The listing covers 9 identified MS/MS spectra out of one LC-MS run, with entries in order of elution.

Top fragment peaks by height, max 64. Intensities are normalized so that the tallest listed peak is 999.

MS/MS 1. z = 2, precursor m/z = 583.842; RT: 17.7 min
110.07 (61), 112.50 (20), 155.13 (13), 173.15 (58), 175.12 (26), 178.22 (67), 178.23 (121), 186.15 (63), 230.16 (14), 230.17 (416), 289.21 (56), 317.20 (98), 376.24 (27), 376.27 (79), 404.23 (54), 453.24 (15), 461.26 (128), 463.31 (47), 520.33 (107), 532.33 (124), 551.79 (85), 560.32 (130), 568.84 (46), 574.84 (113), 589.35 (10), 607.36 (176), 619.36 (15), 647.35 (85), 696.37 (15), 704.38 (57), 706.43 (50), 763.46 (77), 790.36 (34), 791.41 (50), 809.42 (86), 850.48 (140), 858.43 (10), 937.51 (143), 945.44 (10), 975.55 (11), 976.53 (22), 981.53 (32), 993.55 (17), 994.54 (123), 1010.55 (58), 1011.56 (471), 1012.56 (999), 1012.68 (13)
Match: [TMT6plex]-SSGVSGSK[TMT6plex]
How sure: 0.99
Fragment assignments: 230.17 is cleaved tag; 289.21 is a1; 317.20 is b1; 376.24 is a2; 376.27 is y1; 404.23 is b2; 461.26 is b3; 463.31 is y2; 520.33 is y3; 532.33 is a4; 560.32 is b4; 574.84 is precursor-H2O(2+); 589.35 is y4-H2O; 607.36 is y4; 619.36 is a5; 647.35 is b5; 704.38 is b6; 706.43 is y5; 791.41 is b7; 850.48 is y7

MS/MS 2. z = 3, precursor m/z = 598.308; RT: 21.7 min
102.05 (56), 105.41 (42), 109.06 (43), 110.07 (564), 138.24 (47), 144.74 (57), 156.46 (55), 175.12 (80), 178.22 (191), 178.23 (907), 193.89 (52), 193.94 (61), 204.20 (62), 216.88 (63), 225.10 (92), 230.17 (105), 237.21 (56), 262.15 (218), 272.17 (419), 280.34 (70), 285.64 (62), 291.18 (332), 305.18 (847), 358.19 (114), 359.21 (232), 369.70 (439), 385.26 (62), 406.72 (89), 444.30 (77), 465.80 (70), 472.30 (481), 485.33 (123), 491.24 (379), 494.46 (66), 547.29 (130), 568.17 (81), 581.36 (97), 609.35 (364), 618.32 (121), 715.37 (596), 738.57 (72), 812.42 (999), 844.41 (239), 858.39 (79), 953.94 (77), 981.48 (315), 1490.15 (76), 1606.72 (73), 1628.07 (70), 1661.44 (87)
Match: [TMT6plex]-EIHEAGDPPAGVESR
How sure: 0.99
Fragment assignments: 102.05 is immonium E; 110.07 is immonium H; 175.12 is y1; 230.17 is cleaved tag; 262.15 is y2; 305.18 is b3(2+); 358.19 is y7(2+); 359.21 is b1; 369.70 is b4(2+); 406.72 is y8(2+); 444.30 is a2; 472.30 is b2; 491.24 is b7(2+); 547.29 is y5; 581.36 is a3; 609.35 is b3; 618.32 is y6; 715.37 is y7; 812.42 is y8; 981.48 is b7

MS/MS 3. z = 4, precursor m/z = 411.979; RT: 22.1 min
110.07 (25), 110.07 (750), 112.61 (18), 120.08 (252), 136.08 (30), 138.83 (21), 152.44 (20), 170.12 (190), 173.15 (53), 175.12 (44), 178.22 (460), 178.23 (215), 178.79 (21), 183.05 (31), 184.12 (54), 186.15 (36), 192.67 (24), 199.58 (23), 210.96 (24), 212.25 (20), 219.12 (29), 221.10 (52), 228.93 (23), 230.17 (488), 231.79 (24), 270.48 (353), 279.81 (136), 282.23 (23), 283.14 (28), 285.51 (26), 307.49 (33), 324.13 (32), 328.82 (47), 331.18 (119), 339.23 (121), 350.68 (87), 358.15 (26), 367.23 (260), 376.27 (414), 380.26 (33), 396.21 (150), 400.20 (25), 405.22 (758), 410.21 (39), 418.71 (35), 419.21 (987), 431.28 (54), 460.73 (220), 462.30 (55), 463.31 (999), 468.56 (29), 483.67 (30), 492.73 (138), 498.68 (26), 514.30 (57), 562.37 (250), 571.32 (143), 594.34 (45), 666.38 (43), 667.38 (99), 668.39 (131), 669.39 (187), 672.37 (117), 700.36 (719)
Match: [TMT6plex]-HFGEHM[Oxidation]VVSK[TMT6plex]
How sure: 0.99
Fragment assignments: 110.07 is immonium H; 120.08 is immonium F; 184.12 is b1(2+); 230.17 is cleaved tag; 279.81 is b5(3+); 324.13 is int. GEH; 328.82 is b6(3+); 339.23 is a1; 350.68 is b4(2+); 367.23 is b1; 376.27 is y1; 410.21 is b5-H2O(2+); 419.21 is b5(2+); 463.31 is y2; 492.73 is b6(2+); 514.30 is b2; 562.37 is y3; 571.32 is b3; 672.37 is a4; 700.36 is b4

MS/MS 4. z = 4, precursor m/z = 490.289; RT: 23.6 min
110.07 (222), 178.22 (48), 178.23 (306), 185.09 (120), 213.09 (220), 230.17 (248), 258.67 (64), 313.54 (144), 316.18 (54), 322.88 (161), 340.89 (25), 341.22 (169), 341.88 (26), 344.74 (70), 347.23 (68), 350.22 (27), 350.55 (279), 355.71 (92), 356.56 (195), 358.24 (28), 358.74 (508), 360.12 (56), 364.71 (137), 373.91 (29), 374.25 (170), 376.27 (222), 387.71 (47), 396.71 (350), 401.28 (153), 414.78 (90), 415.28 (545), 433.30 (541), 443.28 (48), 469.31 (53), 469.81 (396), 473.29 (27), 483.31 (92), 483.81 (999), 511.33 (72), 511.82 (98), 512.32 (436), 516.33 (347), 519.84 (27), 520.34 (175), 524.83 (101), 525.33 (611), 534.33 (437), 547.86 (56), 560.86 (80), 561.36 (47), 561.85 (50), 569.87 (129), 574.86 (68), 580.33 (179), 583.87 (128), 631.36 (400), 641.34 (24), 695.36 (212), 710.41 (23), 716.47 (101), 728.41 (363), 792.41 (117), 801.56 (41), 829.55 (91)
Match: [TMT6plex]-K[TMT6plex]EIHTVPDM[Oxidation]GK[TMT6plex]
How sure: 0.99
Fragment assignments: 110.07 is immonium H; 185.09 is int. PD-CO; 213.09 is int. PD; 230.17 is cleaved tag; 322.88 is b4(3+); 356.56 is b5(3+); 358.74 is b2(2+); 360.12 is int. PDM[Oxidation]; 364.71 is y5-CH4SO(2+); 376.27 is y1; 387.71 is y5-H2O(2+); 396.71 is y5(2+); 415.28 is b3(2+); 433.30 is y2; 483.81 is b4(2+); 516.33 is y3-CH4SO; 525.33 is b5-H2O(2+); 534.33 is b5(2+); 574.86 is b6-H2O(2+); 580.33 is y3; 583.87 is b6(2+); 631.36 is y4-CH4SO; 695.36 is y4; 716.47 is b2; 728.41 is y5-CH4SO; 792.41 is y5; 801.56 is a3; 829.55 is b3

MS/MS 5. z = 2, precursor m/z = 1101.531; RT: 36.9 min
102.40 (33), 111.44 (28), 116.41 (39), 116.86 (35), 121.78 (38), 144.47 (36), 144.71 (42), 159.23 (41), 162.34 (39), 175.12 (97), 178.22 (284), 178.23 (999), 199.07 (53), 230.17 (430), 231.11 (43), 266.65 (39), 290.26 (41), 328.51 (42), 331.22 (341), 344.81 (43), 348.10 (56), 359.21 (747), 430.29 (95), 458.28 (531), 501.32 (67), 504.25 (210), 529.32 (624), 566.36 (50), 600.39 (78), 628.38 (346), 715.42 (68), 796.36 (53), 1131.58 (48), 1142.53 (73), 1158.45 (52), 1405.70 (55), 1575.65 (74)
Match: [TMT6plex]-EVAVSESEAQFYEQNSR
How sure: 0.99
Fragment assignments: 175.12 is y1; 230.17 is cleaved tag; 331.22 is a1; 359.21 is b1; 430.29 is a2; 458.28 is b2; 501.32 is a3; 504.25 is y4; 529.32 is b3; 600.39 is a4; 628.38 is b4; 715.42 is b5; 796.36 is y6; 1131.58 is b9; 1142.53 is y9

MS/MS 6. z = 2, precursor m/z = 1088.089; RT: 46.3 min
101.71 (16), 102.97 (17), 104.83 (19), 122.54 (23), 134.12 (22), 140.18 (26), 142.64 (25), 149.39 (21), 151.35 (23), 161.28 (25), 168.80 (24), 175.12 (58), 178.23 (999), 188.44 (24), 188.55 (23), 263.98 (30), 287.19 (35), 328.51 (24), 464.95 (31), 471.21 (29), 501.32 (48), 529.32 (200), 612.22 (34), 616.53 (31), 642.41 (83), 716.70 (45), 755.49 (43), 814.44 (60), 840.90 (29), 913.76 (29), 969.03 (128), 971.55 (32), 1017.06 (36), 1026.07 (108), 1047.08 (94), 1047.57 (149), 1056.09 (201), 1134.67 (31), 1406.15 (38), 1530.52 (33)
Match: [TMT6plex]-GLEILTDM[Oxidation]SRPVQLSDR
How sure: 0.90
Fragment assignments: 175.12 is y1; 287.19 is b1; 501.32 is a3; 529.32 is b3; 642.41 is b4; 755.49 is b5; 814.44 is y7; 971.55 is b7; 1056.09 is precursor-CH4SO(2+)

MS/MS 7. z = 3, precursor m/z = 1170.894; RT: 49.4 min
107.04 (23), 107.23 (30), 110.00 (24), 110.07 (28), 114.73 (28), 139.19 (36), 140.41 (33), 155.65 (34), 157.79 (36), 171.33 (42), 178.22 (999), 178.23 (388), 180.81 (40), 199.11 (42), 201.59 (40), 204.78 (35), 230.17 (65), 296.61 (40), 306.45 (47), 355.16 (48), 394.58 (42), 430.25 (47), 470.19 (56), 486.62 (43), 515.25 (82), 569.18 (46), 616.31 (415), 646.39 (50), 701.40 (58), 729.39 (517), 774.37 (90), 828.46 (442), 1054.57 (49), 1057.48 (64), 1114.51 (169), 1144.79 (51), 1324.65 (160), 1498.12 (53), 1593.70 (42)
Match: [TMT6plex]-AEGELVPEPEQDFGGDSVTPLGPGEGTTPENR
How sure: 0.90
Fragment assignments: 199.11 is int. TP; 230.17 is cleaved tag; 355.16 is int. PEQ; 430.25 is b2; 470.19 is int. PEQD; 515.25 is y4; 616.31 is b4; 701.40 is a5; 729.39 is b5; 774.37 is y7; 828.46 is b6; 1054.57 is b8; 1057.48 is y10; 1114.51 is y11; 1324.65 is y13

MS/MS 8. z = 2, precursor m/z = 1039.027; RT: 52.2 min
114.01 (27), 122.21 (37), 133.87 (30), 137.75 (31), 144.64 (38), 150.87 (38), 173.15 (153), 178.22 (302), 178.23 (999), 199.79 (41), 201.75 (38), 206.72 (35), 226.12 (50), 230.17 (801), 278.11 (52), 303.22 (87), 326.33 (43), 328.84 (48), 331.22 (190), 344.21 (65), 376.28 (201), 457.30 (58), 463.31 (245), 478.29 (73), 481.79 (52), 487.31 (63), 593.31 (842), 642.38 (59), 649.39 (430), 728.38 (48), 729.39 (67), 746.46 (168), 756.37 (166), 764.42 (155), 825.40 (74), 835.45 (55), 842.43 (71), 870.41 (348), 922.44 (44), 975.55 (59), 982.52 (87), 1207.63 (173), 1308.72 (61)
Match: [TMT6plex]-TFDYNPQFADWSK[TMT6plex]
How sure: 0.99
Fragment assignments: 226.12 is int. PQ; 230.17 is cleaved tag; 278.11 is int. YN; 303.22 is a1; 331.22 is b1; 376.28 is y1; 463.31 is y2; 478.29 is b2; 593.31 is b3; 649.39 is y3; 728.38 is a4; 756.37 is b4; 764.42 is y4; 835.45 is y5; 842.43 is a5; 870.41 is b5; 982.52 is y6; 1207.63 is y8

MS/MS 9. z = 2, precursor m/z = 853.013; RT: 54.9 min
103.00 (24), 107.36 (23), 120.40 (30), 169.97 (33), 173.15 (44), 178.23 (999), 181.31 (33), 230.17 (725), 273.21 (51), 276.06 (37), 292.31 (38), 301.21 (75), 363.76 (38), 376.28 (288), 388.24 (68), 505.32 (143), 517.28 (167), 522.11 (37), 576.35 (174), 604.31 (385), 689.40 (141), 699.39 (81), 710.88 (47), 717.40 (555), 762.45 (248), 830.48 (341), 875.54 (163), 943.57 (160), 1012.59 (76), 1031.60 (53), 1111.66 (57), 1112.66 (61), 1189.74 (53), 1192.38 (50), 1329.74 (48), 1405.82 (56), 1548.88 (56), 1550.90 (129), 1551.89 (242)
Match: [TMT6plex]-ASESLILSVAEK[TMT6plex]
How sure: 0.99
Fragment assignments: 230.17 is cleaved tag; 273.21 is a1; 301.21 is b1; 376.28 is y1; 388.24 is b2; 505.32 is y2; 517.28 is b3; 576.35 is y3; 604.31 is b4; 689.40 is a5; 699.39 is b5-H2O; 717.40 is b5; 762.45 is y5; 830.48 is b6; 875.54 is y6; 943.57 is b7; 1012.59 is b8-H2O; 1111.66 is b9-H2O; 1112.66 is b9-H2O M+1; 1329.74 is b11

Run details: The sample under study is from Rattus norvegicus. Thermal proteome profiling is applied to tissues from animals dosed with the histone deacetylase inhibitor panobinostat, and to whole blood, to map proteome-wide thermal stability and organ-specific target and off-target engagement. Samples heated across a temperature range are multiplexed with TMT10 labels, so each run holds several temperature points. Proteolytic enzyme: trypsin. MS2 spectra: HCD, acquired on Q Exactive.